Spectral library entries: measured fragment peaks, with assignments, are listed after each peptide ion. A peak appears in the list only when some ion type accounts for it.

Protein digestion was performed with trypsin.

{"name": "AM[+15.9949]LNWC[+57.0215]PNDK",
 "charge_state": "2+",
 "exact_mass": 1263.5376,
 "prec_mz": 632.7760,
 "peaks": {"129.102": [294, "y1-H2O"], "130.086": [116, "y1-NH3"], "147.113": [300, "y1"], "155.081": [120, "b2-CH4SO"], "219.079": [854, "b2"], "262.141": [98, "y2"], "332.163": [98, "b3"], "446.210": [68, "b4"], "473.235": [999, "y4"], "600.773": [75, "p-CH4SO++"], "819.343": [210, "y6"], "933.375": [255, "y7"]}}
Conf.: secure

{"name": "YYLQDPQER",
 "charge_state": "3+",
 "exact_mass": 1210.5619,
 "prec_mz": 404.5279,
 "peaks": {"84.045": [468, "immonium E-H2O"], "86.097": [999, "immonium L/I"], "88.040": [129, "immonium D"], "101.071": [60, "immonium Q"], "102.056": [35, "immonium E"], "136.076": [764, "immonium Y"], "175.119": [185, "y1"], "226.120": [55, "PQ internal"], "244.092": [41, "QD internal"], "256.626": [49, "y4-NH3++"], "265.140": [70, "y4++"], "286.148": [35, "y2-H2O"], "299.139": [386, "a2"], "304.163": [184, "y2"], "327.134": [289, "b2"], "415.193": [63, "y3-NH3"], "432.220": [198, "y3"], "529.274": [390, "y4"]}}
Conf.: secure